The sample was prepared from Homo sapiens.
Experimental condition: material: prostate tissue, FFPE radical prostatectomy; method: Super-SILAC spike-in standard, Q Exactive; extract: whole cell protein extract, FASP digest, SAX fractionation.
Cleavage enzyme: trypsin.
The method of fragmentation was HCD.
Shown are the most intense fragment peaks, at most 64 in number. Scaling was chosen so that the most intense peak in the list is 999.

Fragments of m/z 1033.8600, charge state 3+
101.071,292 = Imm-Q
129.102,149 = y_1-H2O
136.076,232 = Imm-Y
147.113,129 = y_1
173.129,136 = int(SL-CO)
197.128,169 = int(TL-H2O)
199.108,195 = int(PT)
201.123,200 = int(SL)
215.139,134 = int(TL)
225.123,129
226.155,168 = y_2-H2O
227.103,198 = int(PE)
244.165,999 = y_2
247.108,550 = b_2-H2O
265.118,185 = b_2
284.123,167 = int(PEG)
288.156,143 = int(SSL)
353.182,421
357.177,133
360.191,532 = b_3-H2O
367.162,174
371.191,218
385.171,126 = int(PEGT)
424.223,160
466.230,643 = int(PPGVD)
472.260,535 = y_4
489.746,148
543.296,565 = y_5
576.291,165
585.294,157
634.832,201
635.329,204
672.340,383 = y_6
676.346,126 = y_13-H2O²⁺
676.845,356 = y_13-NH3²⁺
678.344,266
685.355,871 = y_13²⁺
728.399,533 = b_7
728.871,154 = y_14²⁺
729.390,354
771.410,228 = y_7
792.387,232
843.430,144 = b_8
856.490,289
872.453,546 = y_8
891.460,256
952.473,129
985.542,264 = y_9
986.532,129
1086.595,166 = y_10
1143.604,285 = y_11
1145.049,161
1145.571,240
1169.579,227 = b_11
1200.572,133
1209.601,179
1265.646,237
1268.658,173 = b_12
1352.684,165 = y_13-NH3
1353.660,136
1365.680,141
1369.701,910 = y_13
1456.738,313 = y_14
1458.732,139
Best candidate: YTLPPGVDPTQVSSSLSPEGTLTVEAPMPK with an M+1 precursor (90%)
Modified residues: none | Chemical formula: C137H220N32O47S | Matched intensity: 71% | Backbone bonds with an ion: 17 of 29 | Precursor neutral mass: 3098.558 Da (M+1 peak)